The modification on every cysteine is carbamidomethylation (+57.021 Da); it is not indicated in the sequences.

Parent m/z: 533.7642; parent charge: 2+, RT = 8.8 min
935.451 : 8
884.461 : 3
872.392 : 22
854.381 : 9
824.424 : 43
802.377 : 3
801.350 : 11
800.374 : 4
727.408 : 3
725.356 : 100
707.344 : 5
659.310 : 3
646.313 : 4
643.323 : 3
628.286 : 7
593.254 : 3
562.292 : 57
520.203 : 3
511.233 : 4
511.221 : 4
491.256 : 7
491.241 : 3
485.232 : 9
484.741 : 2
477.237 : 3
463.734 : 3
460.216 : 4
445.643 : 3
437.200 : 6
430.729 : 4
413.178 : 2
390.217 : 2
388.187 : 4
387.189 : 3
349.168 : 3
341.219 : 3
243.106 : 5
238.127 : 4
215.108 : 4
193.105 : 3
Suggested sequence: GGQVYATNTR
Match probability: 0.99
Competing matches: none close
Modifications: none
Chemical formula: C44H71N15O16
Calculated monoisotopic mass: 1065.5203 Da
Precursor error: -6.1 ppm
Protein match: Protein transport protein Sec24D (SEC24D, O94855)
Position in protein: 279-288
Protein's organism: Homo sapiens
Explained peaks: y6 (725.356); y5 (562.292); y7 (824.424); y8-NH3 (935.451); y4 (491.256); y6-H2O (707.344); b3 (243.106); b7-H2O (659.310)

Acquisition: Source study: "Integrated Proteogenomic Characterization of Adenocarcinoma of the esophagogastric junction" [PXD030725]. The sample comes from Homo sapiens. Tissue ground under liquid nitrogen, lysed, TCA precipitated, trypsin digested; phosphopeptides enriched by IMAC; nanoElute reversed-phase gradient, timsTOF Pro in PASEF mode. Sample conditions: material: esophagogastric junction tissue. For digestion, trypsin was used.